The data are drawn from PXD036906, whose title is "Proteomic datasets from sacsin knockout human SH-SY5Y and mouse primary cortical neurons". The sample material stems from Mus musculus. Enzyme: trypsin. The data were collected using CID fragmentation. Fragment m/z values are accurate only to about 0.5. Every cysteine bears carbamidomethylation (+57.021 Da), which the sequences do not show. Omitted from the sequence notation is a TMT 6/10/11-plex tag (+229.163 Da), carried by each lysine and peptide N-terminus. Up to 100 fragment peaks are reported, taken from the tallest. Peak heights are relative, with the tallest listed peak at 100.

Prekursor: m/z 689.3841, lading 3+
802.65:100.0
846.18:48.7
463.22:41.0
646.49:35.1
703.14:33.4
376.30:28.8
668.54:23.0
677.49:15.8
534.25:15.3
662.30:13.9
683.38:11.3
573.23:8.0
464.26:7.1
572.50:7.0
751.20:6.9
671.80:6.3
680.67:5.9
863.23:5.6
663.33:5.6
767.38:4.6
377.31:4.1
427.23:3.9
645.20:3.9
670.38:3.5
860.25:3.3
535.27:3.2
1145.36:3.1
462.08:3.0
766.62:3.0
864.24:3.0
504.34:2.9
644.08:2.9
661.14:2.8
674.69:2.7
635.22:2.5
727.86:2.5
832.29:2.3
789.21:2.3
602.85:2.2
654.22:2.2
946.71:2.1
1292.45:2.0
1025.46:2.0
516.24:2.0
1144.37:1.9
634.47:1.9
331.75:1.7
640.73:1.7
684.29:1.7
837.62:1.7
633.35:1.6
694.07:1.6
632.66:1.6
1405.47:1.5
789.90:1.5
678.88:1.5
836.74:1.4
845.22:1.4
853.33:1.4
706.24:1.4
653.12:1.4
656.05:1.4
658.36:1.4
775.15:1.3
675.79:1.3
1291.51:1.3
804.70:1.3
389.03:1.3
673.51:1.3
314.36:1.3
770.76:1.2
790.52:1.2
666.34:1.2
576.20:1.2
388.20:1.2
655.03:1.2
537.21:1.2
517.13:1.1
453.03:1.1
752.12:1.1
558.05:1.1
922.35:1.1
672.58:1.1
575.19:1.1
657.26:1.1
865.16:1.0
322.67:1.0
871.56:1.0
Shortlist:
* LCDSSAPLAFLQASK (0.99)
Modifications: only the fixed ones
Formula: C86[13C]8H154N20[15N]2O27S
Share of listed intensity explained: 66%
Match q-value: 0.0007
Organism: Mus musculus
Neutral mass: 2065.130 Da
Marked peaks: 802.65 is b13++ | 846.18 is b14++ | 463.22 is y2+ | 646.49 is b10++ | 703.14 is b11++ | 376.30 is y1+ | 534.25 is y3+ | 662.30 is y4+ | 683.38 is precursor-H2O+++ | 464.26 is y2+ M+1 | 863.23 is b6+ | 663.33 is y4+ M+1 | 377.31 is y1+ M+1 | 645.20 is y4-NH3+ | 535.27 is y3+ M+1 | 864.24 is b6+ M+1